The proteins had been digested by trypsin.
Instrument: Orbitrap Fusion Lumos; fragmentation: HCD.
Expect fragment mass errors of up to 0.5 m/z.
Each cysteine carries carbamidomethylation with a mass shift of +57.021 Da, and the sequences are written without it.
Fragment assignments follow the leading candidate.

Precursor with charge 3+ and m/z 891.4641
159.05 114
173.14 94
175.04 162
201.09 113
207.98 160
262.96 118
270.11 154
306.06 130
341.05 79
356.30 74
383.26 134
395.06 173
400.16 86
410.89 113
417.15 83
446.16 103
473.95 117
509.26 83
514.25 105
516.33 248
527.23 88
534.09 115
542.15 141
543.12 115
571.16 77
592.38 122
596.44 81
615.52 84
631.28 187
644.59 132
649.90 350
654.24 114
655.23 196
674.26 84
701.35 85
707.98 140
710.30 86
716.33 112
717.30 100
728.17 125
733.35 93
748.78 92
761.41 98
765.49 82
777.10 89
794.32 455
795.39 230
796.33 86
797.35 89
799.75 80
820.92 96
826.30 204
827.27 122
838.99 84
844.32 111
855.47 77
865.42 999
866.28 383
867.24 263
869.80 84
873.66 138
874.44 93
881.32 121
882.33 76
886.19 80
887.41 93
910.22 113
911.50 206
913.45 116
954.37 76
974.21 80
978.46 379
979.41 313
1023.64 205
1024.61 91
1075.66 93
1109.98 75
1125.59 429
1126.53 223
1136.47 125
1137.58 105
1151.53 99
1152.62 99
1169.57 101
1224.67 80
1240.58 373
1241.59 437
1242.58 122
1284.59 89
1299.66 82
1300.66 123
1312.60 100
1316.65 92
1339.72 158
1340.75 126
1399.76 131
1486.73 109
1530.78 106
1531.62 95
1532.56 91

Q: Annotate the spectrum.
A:
| m/z | ion |
|---|---|
| 159.05 | imm. W |
| 175.04 | y1 |
| 400.16 | y3-NH3 |
| 417.15 | y3 |
| 516.33 | y4 |
| 631.28 | y5 |
| 701.35 | a6 |
| 707.98 | b12-H2O^2 |
| 765.49 | b13-H2O^2 |
| 794.32 | y6 or y13^2 |
| 826.30 | b7-H2O |
| 827.27 | b7-H2O M+1 |
| 838.99 | b14-H2O^2 |
| 844.32 | b7 |
| 865.42 | y7 |
| 866.28 | y7 M+1 |
| 954.37 | b8-H2O |
| 978.46 | y8 |
| 1125.59 | y9 |
| 1126.53 | y9 M+1 |
| 1169.57 | b10-NH3 |
| 1240.58 | y10 |
| 1339.72 | y11 |
| 1340.75 | y11 M+1 |
| 1486.73 | y12 |

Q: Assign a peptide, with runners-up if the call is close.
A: {"QPWFLGDKITFVDFIAYDVLER": 0.99}

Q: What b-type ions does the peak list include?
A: b7.

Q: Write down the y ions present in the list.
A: y1, y3, y4, y5, y7, y8, y9, y10, y11 and y12.

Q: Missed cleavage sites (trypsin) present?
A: missed=1; after K8.

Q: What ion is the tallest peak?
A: m/z 865.42 corresponds to y7, i.e. the last 7 residues (AYDVLER), charge 1+.